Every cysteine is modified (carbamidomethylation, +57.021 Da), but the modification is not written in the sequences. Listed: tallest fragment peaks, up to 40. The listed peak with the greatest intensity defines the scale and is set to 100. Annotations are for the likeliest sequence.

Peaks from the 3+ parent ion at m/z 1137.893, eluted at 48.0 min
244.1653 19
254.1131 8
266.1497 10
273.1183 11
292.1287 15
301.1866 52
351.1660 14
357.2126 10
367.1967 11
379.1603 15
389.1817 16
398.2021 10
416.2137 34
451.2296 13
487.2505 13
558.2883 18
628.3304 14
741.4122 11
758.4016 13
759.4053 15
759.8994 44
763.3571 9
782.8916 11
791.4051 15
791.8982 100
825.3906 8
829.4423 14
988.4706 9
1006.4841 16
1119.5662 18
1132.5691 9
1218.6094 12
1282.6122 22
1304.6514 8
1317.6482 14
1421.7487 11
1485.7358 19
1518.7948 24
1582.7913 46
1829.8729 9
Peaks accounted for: 244.1653 (y2), 301.1866 (y3), 416.2137 (y4), 487.2505 (y5), 558.2883 (y6), 758.4016 (y8), 829.4423 (y9), 1132.5691 (y12), 1317.6482 (y14), 1485.7358 (y16), 1582.7913 (y17), 791.8982 (y17 2+), 379.1603 (b4), 763.3571 (b8), 1006.4841 (b11), 1119.5662 (b12), 1829.8729 (b18), 398.2021 (y4-H2O), 1518.7948 (y17-CH4SO), 759.8994 (y17-CH4SO 2+), 782.8916 (y17-H2O 2+), 988.4706 (b11-H2O), 351.1660 (a4), 266.1497 (internal PPA), 273.1183 (internal QSG), 292.1287 (internal YQ), 357.2126 (internal ISGV), 389.1817 (internal GAYP), 451.2296 (internal PPAGQ)
Proposed peptides:
1) SGAYPSSISGVIYQSGQFPPAGQGM[Oxidation]VASIAAN[Deamidated]GPK 90%
Mods: oxidation on M25 and deamidation on N32
Calculated monoisotopic mass: 3410.6453 Da
Bond coverage: 15 of 34
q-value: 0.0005
Taxon: Roseburia intestinalis
Observed mass: 3410.657 Da
Order taken from the database: S1-Y4, P5-I8, S9-V11, Y13-F18, P20-A21, G22-Q23, G24-V26, S28-I29, P34-K35

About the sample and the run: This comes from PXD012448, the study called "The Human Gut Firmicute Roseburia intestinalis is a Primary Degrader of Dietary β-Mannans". The sample comes from Roseburia intestinalis L1-82. Experimental condition: strain: L1-82; genome: PRJNA30005; medium: YCFA with 0.5% glucose; time: mid-exponential phase. Peptides were generated by digestion with trypsin. Spectra were recorded on Q Exactive using HCD fragmentation.